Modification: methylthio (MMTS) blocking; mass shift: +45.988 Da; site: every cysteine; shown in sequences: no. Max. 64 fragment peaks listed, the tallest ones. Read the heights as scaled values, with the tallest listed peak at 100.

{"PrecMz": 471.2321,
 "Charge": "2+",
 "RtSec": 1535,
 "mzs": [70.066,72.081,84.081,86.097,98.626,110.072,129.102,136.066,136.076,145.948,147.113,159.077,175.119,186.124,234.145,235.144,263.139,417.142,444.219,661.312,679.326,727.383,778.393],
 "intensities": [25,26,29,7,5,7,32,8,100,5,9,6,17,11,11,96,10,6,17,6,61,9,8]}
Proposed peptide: YVGTSAESK - 99%
Modifications: none
Molecular formula: C40H64N10O16
Monoisotopic mass: 940.4502 Da
Intensity explained: 77%
Bond coverage: 4 of 8
Protein's organism: Saccharomyces cerevisiae
Assignments:
136.08: Imm-Y
235.14: a2
679.33: y7
129.10: y1-H2O
84.08: Imm-K-NH3
72.08: Imm-V
234.15: y2
263.14: b2
147.11: y1
778.39: y8
661.31: y7-H2O
159.08: internal GT

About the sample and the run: Sample species: Saccharomyces cerevisiae. Digested with trypsin. The instrument was Q Exactive.